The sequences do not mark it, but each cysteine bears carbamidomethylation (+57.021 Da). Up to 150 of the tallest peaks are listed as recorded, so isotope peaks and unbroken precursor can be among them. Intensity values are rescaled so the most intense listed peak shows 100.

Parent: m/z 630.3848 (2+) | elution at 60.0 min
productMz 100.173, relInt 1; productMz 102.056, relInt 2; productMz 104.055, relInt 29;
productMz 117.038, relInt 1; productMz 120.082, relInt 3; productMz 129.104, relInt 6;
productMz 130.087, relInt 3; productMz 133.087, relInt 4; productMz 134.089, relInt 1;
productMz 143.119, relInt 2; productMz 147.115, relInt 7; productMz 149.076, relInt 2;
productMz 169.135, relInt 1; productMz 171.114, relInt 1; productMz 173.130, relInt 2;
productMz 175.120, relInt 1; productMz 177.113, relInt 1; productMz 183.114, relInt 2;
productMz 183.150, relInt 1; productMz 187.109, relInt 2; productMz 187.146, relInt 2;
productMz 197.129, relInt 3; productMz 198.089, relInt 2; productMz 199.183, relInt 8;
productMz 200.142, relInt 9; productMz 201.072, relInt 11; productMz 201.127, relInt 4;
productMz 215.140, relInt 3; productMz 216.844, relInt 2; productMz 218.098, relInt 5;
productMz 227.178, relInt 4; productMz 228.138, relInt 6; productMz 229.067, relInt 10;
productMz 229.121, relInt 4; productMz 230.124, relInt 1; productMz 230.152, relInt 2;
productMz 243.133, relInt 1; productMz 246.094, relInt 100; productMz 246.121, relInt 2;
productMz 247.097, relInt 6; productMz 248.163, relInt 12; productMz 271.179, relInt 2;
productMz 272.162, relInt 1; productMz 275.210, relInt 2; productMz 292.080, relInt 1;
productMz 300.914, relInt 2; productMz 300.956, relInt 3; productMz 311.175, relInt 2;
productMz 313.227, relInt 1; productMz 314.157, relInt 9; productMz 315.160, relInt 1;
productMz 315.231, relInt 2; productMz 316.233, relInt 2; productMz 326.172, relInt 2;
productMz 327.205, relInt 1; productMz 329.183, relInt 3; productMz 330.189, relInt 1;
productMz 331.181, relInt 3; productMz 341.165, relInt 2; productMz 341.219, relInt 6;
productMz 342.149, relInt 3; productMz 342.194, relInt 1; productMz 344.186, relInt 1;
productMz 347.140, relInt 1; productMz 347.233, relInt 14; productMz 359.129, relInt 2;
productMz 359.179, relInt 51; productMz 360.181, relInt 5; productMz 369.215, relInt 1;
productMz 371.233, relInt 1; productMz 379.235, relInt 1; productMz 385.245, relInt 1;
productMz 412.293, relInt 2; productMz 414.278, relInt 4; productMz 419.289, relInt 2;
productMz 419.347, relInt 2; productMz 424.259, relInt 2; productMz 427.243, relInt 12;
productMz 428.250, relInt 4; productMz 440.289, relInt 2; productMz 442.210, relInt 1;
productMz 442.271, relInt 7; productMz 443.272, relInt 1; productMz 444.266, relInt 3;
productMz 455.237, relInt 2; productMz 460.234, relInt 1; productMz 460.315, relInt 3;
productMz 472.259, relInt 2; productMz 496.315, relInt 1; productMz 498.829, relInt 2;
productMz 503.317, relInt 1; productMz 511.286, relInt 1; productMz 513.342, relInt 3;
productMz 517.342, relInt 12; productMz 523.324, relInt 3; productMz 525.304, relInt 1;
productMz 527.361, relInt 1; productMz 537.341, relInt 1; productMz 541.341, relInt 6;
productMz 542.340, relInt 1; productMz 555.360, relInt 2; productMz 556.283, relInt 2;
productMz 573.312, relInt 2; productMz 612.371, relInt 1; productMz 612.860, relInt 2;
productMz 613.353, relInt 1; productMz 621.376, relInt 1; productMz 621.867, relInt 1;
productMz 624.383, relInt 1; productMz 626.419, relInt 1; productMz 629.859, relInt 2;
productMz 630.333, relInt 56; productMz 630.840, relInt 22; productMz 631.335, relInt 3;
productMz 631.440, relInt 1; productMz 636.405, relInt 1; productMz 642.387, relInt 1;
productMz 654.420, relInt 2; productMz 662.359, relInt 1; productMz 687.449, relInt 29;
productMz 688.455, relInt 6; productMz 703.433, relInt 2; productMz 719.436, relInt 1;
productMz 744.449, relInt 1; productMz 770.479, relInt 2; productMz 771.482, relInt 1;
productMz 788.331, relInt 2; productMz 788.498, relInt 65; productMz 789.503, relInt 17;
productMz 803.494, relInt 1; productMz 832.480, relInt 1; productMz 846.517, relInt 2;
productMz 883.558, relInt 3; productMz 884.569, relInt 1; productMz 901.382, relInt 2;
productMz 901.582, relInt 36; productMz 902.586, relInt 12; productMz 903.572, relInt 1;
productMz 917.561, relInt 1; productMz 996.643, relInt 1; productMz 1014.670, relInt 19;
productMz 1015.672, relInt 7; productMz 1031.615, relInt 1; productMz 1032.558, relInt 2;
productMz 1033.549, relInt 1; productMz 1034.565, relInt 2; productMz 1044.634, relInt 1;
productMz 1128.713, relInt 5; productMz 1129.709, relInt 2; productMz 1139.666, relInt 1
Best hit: MNLLTGLGIVTK
Probability: 99%
Modified residues: none
Calculated mass: 1258.7319 Da
Precursor mass error: +18.4 ppm
Intensity explained: 66%
Bonds covered: 10 of 11
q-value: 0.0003
Source protein: Aromatic compound catabolic protein (CKN69_09050, A0A7Z8CXU8)
Protein positions: 1-12
Species: Carnobacterium divergens
Precursor neutral mass: 1258.755 Da
Peak identities:
m/z 104.055: immonium M
m/z 129.104: y(1)-H2O
m/z 130.087: y(1)-NH3
m/z 143.119: internal GL-CO
m/z 147.115: y(1)
m/z 171.114: internal GL
m/z 173.130: internal VT-CO
m/z 183.114: internal VT-H2O
m/z 187.146: internal LT-CO
m/z 197.129: internal LT-H2O
m/z 199.183: internal LL-CO
m/z 200.142: internal NL-CO
m/z 201.127: internal VT
m/z 215.140: internal LT
m/z 218.098: a(2)
m/z 227.178: internal LL
m/z 228.138: internal NL
m/z 229.067: b(2)-NH3
m/z 230.152: y(2)-H2O
m/z 246.094: b(2)
m/z 247.097: b(2) isotope
m/z 248.163: y(2)
m/z 272.162: internal LTG
m/z 329.183: internal TGLG
m/z 330.189: internal TGLG isotope
m/z 331.181: a(3)
m/z 341.165: b(3)-H2O
m/z 342.149: b(3)-NH3
m/z 347.233: y(3)
m/z 359.179: b(3)
m/z 360.181: b(3) isotope
m/z 371.233: internal GIVT
m/z 442.271: internal NLLT
m/z 443.272: internal NLLT isotope
m/z 455.237: b(4)-NH3
m/z 460.315: y(4)
m/z 498.829: y(10)-H2O²⁺
m/z 517.342: y(5)
m/z 556.283: b(5)-NH3
m/z 573.312: b(5)
m/z 621.376: parent-H2O²⁺
m/z 621.867: parent-NH3²⁺
m/z 687.449: y(7)
m/z 688.455: y(7) isotope
m/z 788.498: y(8)
m/z 789.503: y(8) isotope
m/z 901.582: y(9)
m/z 902.586: y(9) isotope
m/z 1014.670: y(10)
m/z 1015.672: y(10) isotope
m/z 1128.713: y(11)
m/z 1129.709: y(11) isotope

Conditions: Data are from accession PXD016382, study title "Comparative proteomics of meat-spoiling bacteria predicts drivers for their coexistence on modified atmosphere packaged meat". The sample was digested using trypsin. Tandem mass spectra were obtained on Q Exactive HF-X by means of HCD fragmentation.